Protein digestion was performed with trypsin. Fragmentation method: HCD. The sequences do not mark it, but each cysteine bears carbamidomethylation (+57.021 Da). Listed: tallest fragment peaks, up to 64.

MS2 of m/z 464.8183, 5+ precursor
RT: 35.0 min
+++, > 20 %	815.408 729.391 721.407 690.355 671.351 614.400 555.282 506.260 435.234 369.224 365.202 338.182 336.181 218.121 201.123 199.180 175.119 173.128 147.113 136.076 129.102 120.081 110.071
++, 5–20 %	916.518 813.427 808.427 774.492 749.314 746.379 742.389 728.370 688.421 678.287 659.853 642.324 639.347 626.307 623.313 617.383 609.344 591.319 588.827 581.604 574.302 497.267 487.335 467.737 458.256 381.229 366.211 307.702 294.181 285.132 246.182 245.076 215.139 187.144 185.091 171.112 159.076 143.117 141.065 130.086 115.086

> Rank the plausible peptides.
#1 M(ox)M(ox)TGGFFHKEEFRPSAPYR | 99%

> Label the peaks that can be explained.
immonium H (110.07), immonium F (120.08), immonium Y (136.08), y1 (175.12), y3^2+ (218.12), y2 (338.18), y3 (435.23), y8^2+ (497.27), y12^3+ (506.26), y13^3+ (555.28), y15^3+ (623.31), y10^2+ (626.31), y16^3+ (642.32), y6 (690.36)

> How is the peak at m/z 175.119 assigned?
Ion: y1. m/z: 175.119. Corresponds to the last residue (R), charge 1+.

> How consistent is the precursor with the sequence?
Since the calculated m/z is 464.8186, the error works out to -0.6 ppm.